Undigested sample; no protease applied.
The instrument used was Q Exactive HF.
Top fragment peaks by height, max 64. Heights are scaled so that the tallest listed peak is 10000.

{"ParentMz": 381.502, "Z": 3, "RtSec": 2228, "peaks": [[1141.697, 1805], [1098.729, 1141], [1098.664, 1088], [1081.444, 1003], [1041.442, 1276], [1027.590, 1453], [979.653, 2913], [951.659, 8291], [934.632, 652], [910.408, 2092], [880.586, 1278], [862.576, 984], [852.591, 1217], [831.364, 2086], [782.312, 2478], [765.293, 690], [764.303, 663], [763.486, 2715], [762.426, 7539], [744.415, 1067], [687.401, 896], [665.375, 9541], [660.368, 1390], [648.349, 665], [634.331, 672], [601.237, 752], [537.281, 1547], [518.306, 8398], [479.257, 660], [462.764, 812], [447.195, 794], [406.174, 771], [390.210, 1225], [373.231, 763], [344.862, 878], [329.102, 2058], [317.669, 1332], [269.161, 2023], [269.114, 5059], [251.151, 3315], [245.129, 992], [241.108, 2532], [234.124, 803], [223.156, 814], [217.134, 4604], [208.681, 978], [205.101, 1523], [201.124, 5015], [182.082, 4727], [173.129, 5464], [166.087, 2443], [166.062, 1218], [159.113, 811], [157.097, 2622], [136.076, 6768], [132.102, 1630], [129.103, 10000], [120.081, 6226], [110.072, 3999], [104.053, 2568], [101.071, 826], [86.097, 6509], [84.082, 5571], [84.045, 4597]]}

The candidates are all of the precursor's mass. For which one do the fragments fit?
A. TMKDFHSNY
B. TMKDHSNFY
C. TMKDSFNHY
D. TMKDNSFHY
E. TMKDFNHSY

Final answer: E, TMKDFNHSY.

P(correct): 99%
Peak annotations: 136.076 is immonium Y, 120.081 is immonium F, 84.082 is immonium K-NH3, 269.114 is y2, 182.082 is y1, 110.072 is immonium H, 104.053 is immonium M, 782.312 is y6, 910.408 is y7, 205.101 is a2, 1041.442 is y8, 447.195 is y7-NH3²⁺, 406.174 is y3, 765.293 is y6-NH3, 764.303 is y6-H2O